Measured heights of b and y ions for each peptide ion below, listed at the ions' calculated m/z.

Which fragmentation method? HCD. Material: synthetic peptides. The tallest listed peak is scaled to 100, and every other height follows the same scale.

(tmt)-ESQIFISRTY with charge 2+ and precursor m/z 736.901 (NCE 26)
283.129=18 y2 | 359.213=53 b1 | 439.230=11 y3 | 446.245=12 b2 | 526.262=22 y4 | 574.303=35 b3 | 595.840=100 b8^2 | 639.346=9 y5
646.364=47 b9^2 | 687.387=74 b4 | 786.414=32 y6 | 834.456=59 b5 | 899.499=18 y7 | 947.540=64 b6 | 1027.557=18 y8 | 1034.572=22 b7
1114.589=74 y9

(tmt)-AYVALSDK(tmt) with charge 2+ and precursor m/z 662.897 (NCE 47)
301.207=100 b1 | 376.276=50 y1 | 464.271=85 b2 | 491.303=8 y2 | 563.339=42 b3 | 578.335=15 y3 | 634.376=32 b4 | 691.419=7 y4
747.460=5 b5 | 762.456=7 y5 | 861.524=3 y6 | 949.519=1 b7 | 1024.588=1 y7

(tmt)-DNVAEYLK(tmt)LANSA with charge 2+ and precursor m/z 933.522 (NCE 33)
291.130=2 y3 | 345.197=57 b1 | 459.240=44 b2 | 558.308=41 b3 | 629.346=33 b4 | 696.400=100 b8^2 | 752.942=63 b9^2 | 758.388=51 b5
788.461=40 b10^2 | 832.509=21 y6 | 845.482=42 b11^2 | 888.998=18 b12^2 | 921.452=33 b6 | 945.593=10 y7 | 1034.536=23 b7 | 1108.656=15 y8
1237.699=10 y9 | 1308.736=14 y10 | 1407.804=4 y11 | 1521.847=5 y12

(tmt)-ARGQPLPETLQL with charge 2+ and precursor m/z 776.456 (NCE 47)
132.102=25 y1 | 260.160=7 y2 | 301.207=22 b1 | 426.766=100 b6^2 | 457.308=28 b2 | 475.293=32 b7^2 | 514.330=52 b3 | 539.814=75 b8^2
590.338=8 b9^2 | 626.356=27 y11^2 | 642.388=47 b4 | 739.441=22 b5 | 852.525=32 b6 | 1078.621=18 b8 | 1179.668=3 b9

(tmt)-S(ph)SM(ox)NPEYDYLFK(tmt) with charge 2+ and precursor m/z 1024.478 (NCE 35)
376.276=100 y1 | 397.169=31 b1 | 484.201=6 b2 | 523.344=87 y2 | 631.236=6 b3 | 636.428=37 y3 | 652.342=5 y8^2 | 745.279=21 b4
799.492=100 y4 | 914.518=33 y5 | 971.374=3 b6 | 1077.582=27 y6 | 1134.438=3 b7 | 1206.624=6 y7 | 1249.465=6 b8 | 1303.677=59 y8
1417.720=12 y9

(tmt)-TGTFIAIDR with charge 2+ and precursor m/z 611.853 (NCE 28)
175.119=100 y1 | 290.146=4 y2 | 331.218=15 b1 | 388.239=4 b2 | 474.267=5 y4 | 489.287=6 b3 | 587.351=4 y5 | 636.355=20 b4
734.420=4 y6 | 749.440=23 b5 | 820.477=27 b6 | 892.489=15 y8 | 933.561=9 b7 | 1048.588=42 b8

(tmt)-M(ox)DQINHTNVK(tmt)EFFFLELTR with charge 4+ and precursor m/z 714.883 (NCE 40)
175.119=93 y1 | 276.167=17 y2 | 377.206=17 b1 | 389.251=61 y3 | 492.233=46 b2 | 492.742=15 b6^2 | 518.293=39 y4 | 543.266=5 b7^2
595.650=5 b11^3 | 600.287=7 b8^2 | 620.291=90 b3 | 631.377=56 y5 | 644.673=5 b12^3 | 670.705=7 y14^3 | 733.375=34 b4 | 778.446=71 y6
779.945=56 y10^2 | 829.479=32 y11^2 | 847.418=66 b5 | 886.501=100 y12^2 | 925.514=63 y7 | 937.025=83 y13^2 | 1005.554=22 y14^2 | 1062.576=12 y15^2
1072.583=51 y8 | 1201.625=39 y9 | 1558.883=5 y10